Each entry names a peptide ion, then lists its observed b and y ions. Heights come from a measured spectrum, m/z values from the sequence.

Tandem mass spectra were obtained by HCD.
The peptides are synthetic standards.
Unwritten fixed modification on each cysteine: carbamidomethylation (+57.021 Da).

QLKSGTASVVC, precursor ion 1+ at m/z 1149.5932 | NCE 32
179.048 375 y(1)
457.277 500 b(4)
686.383 726 b(7)
872.484 534 b(9)
908.451 999 y(9)
971.552 613 b(10)

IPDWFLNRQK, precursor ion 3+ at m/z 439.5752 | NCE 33
147.113 290 y(1)
211.144 110 b(2)
273.161 20 y(4)²⁺
275.171 50 y(2)
326.171 40 b(3)
329.703 40 y(5)²⁺
403.238 250 y(6)²⁺
431.272 160 y(3)
496.277 839 y(7)²⁺
545.315 709 y(4)
553.791 909 y(8)²⁺
602.317 979 y(9)²⁺
658.399 999 y(5)
805.468 979 y(6)
991.547 500 y(7)
1106.574 420 y(8)

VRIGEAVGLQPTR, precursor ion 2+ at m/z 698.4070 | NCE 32
175.119 629 y(1)
256.177 350 b(2)
373.219 400 y(3)
555.325 340 b(5)
614.362 60 y(5)
648.873 180 y(12)²⁺
671.383 569 y(6)
725.430 60 b(7)
770.452 280 y(7)
782.452 230 b(8)
841.489 669 y(8)
895.536 290 b(9)
970.532 60 y(9)
1023.595 999 b(10)
1027.553 609 y(10)
1140.637 969 y(11)
1221.695 190 b(12)

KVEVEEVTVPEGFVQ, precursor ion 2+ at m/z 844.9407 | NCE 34
147.076 999 y(1)
228.171 30 b(2)
246.145 649 y(2)
357.213 80 b(3)
450.235 50 y(4)
456.282 110 b(4)
457.745 20 b(8)²⁺
579.277 20 y(5)
585.324 120 b(5)
648.838 10 b(12)²⁺
676.330 669 y(6)
714.367 180 b(6)
775.398 40 y(7)
813.435 260 b(7)
914.483 260 b(8)
1013.551 500 b(9)
1296.668 50 b(12)
1443.737 30 b(13)

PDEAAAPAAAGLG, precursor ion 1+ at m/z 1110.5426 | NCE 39
189.123 50 y(2)
213.087 769 b(2)
246.145 40 y(3)
317.182 30 y(4)
342.130 999 b(3)
388.219 20 y(5)
413.167 749 b(4)
484.204 390 b(5)
555.241 120 b(6)
556.309 90 y(7)
652.294 50 b(7)
723.331 20 b(8)

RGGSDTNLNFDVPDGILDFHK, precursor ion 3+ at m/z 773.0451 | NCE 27
147.113 30 y(1)
284.172 30 y(2)
344.654 30 b(7)²⁺
358.183 10 b(4)
401.196 120 b(8)²⁺
415.232 40 y(7)²⁺
431.240 70 y(3)
458.218 110 b(9)²⁺
473.210 90 b(5)
521.272 599 y(9)²⁺
531.752 160 b(10)²⁺
546.267 50 y(4)
570.806 80 y(10)²⁺
574.258 60 b(6)
589.265 180 b(11)²⁺
638.799 40 b(12)²⁺
659.351 100 y(5)
688.301 280 b(7)
701.854 20 y(12)²⁺
772.435 20 y(6)
801.385 250 b(8)
829.457 120 y(7)
915.428 240 b(9)
944.484 80 y(8)
1041.536 999 y(9)
1052.503 10 y(19)²⁺
1062.496 40 b(10)
1140.605 80 y(10)
1177.523 410 b(11)
1255.632 90 y(11)
1276.592 250 b(12)
1402.700 30 y(12)
1516.743 10 y(13)

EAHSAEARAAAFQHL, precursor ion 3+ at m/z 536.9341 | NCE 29
132.102 52 y(1)
201.087 52 b(2)
269.161 723 y(2)
338.146 379 b(3)
397.219 17 y(3)
425.178 138 b(4)
426.702 34 b(8)²⁺
492.772 620 y(9)²⁺
496.215 52 b(5)
497.739 86 b(10)²⁺
533.257 258 b(11)²⁺
544.288 34 y(4)
557.294 138 y(10)²⁺
592.812 344 y(11)²⁺
606.791 276 b(12)²⁺
625.258 103 b(6)
636.328 999 y(12)²⁺
670.821 465 b(13)²⁺
686.362 17 y(6)
704.858 224 y(13)²⁺
739.350 34 b(14)²⁺
757.399 17 y(7)
1212.576 52 b(12)